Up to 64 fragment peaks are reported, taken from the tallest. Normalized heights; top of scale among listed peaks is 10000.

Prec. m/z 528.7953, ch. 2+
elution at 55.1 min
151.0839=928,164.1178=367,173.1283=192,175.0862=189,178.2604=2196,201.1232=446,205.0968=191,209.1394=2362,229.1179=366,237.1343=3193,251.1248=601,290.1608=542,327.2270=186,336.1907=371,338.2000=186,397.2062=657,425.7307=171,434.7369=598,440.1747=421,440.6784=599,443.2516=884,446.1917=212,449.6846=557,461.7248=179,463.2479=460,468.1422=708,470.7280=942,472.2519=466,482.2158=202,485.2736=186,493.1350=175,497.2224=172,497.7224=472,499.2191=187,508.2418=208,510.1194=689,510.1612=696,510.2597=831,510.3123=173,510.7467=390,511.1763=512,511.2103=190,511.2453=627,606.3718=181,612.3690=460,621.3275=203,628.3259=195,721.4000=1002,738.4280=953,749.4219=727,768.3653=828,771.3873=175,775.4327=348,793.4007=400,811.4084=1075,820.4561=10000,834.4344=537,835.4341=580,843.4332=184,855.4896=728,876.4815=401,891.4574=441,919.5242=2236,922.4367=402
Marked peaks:
336.1907  y_3 +FGL
508.2418  y_5 +GD
621.3275  y_6 +I
749.4219  y_7 +K
820.4561  y_8 +A
919.5242  y_9 +V
237.1343  b_2 +HV
606.3718  b_6
721.4000  b_7 +D
434.7369  b_8++ +F
463.2479  b_9++ +G
290.1608  b_3-H2O
425.7307  b_8-H2O++
209.1394  a_2
205.0968  int(FG)
Rank 1: HVAKIGDFGL (high, 99%)
Calculated monoisotopic mass: 1055.5764 Da
Precursor error: -0.3 ppm
Explained intensity: 48%
Backbone bonds with an ion: 9 of 9
Organism: Homo sapiens
Neutral mass: 1055.576 Da
Stretches of unproven order: none

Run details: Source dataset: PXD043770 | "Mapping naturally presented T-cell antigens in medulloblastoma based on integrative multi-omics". Origin (species): Homo sapiens. Sample conditions: material: brain tumor tissue; clinical group: medulloblastoma; extract: HLA class I immunoprecipitation (W6/32). The workflow contained no protease digestion step. Instrument: Orbitrap Fusion Lumos, CID.